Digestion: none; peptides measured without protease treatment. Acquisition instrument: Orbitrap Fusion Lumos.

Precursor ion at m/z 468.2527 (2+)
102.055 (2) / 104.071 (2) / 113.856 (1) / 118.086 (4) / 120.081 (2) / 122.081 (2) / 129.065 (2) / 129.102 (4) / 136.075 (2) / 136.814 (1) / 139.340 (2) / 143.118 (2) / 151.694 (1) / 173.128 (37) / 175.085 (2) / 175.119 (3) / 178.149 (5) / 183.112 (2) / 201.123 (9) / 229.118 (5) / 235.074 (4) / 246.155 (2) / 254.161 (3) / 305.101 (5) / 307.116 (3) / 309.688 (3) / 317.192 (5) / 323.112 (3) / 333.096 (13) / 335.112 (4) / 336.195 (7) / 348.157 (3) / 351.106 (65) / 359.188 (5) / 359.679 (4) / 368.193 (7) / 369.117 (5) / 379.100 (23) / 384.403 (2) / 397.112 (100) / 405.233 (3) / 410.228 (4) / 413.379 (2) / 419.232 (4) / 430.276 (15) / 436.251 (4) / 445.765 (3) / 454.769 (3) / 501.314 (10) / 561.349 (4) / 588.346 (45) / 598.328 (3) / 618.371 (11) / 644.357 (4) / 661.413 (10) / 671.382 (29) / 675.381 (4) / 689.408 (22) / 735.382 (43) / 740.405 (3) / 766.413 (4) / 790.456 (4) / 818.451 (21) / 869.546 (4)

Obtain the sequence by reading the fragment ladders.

The precursor sits at m/z 468.2527 with charge 2+, so the neutral mass is 934.491 Da.

The y series goes from the C-terminus, and its starting value is water plus a proton (19.018):
y1 175.119: +156.101 = R
y2 246.155: +71.036 = A
y3 317.192: +71.037 = A
y4 430.276: +113.084 = L/I
y5 501.314: +71.038 = A
y6 588.346: +87.032 = S
y7 735.382: +147.036 = M(+15.99)
Intact peptide (MH+) less the final y ion: 200.12 = perhaps L/I + S, or T + V (order unknown)

b ions: N-terminus first, starting mass one proton (1.007):
b2 201.123: +200.116 = perhaps L/I + S, or T + V (order unknown)
b3 348.157: +147.034 = M(+15.99)

The steps fix [200.116]M[Oxidation]SALAAR, where a mass stands for residues that they leave open. I and L are not distinguished.

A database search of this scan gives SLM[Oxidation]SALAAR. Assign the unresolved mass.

SL accounts for the 200.116 gap (calc. 200.116).
Peptide mass: 934.491 Da (calculated).

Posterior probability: 99%
Explained peaks: 173.13 [a2] | 175.12 [y1] | 183.11 [b2-H2O] | 201.12 [b2] | 246.16 [y2] | 317.19 [y3] | 336.20 [y7-CH4SO++] | 348.16 [b3] | 359.19 [y7-H2O++] | 359.68 [y7-NH3++] | 368.19 [y7++] | 430.28 [y4] | 436.25 [p-CH4SO++] | 501.31 [y5] | 588.35 [y6] | 671.38 [y7-CH4SO] | 735.38 [y7]